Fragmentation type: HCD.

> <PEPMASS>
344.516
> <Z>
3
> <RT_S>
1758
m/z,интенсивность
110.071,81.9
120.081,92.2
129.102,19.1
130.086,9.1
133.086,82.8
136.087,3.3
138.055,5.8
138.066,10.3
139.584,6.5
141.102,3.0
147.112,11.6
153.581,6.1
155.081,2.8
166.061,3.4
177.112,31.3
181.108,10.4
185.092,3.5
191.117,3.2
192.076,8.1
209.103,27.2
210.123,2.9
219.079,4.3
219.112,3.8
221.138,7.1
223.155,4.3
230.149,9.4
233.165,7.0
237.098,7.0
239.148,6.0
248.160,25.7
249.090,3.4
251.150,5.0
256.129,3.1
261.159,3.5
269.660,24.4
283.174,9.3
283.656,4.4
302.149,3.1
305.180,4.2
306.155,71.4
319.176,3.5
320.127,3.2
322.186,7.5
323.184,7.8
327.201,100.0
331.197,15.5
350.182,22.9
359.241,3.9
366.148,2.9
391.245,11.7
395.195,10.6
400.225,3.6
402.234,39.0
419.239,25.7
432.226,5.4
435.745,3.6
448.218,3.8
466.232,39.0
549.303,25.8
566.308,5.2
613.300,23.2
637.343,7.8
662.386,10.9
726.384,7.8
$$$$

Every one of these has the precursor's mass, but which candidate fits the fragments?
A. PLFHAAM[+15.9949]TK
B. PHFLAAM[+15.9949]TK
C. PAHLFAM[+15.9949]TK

Chosen: C (PAHLFAM[+15.9949]TK).

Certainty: 99%
What each peak is: 110.071 -> immonium H | 120.081 -> immonium F | 129.102 -> y1-H2O | 130.086 -> y1-NH3 | 141.102 -> a2 | 147.112 -> y1 | 153.581 -> b3²⁺ | 181.108 -> internal AH-CO | 191.117 -> internal FA-CO | 209.103 -> internal AH | 210.123 -> b4²⁺ | 219.079 -> internal AM[+15.9949] | 219.112 -> internal FA | 223.155 -> internal HL-CO | 230.149 -> y2-H2O | 233.165 -> internal LF-CO | 248.160 -> y2 | 249.090 -> internal M[+15.9949]T | 251.150 -> internal HL | 261.159 -> internal LF | 283.656 -> b5²⁺ | 306.155 -> b3 | 319.176 -> b6²⁺ | 320.127 -> internal AM[+15.9949]T | 322.186 -> internal AHL | 323.184 -> parent-CH4SO³⁺ | 331.197 -> y3-CH4SO | 366.148 -> internal FAM[+15.9949] | 391.245 -> a4 | 395.195 -> y3 | 400.225 -> y7-CH4SO²⁺ | 402.234 -> y4-CH4SO | 419.239 -> b4 | 432.226 -> y7²⁺ | 448.218 -> y4-H2O | 466.232 -> y4 | 549.303 -> y5-CH4SO | 566.308 -> b5 | 613.300 -> y5 | 637.343 -> b6 | 662.386 -> y6-CH4SO | 726.384 -> y6